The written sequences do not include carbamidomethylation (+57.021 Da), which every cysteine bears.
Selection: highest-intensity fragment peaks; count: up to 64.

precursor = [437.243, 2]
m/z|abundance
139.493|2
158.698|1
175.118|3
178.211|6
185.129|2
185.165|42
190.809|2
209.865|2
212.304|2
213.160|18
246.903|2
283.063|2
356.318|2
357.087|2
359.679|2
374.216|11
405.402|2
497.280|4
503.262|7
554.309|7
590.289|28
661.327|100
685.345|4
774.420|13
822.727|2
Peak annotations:
| m/z | ion |
|---|---|
| 661.327 | y7 |
| 185.165 | a2 |
| 590.289 | y6 |
| 213.160 | b2 |
| 774.420 | y8 |
| 374.216 | y4 |
| 503.262 | y5 |
| 175.118 | y1 |
| 185.129 | int LA |
Sequence: VLASEAGAR (prob. 99%)
PTMs: none | Monoisotopic mass: 872.4716 Da | Bond coverage: 6 of 8 | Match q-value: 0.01 | From protein: Coatomer subunit alpha (LOC113495443, A0A7E5VNQ1) | Taxon: Trichoplusia ni | Neutral mass: 872.471 Da | Order taken from the database: A6-A8

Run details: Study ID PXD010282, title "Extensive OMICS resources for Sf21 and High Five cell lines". Organisms in this study: Spodoptera frugiperda and Trichoplusia ni. The peptides result from digestion with trypsin. Fragment peaks have been charge-reduced to 1+ wherever their charge could be determined.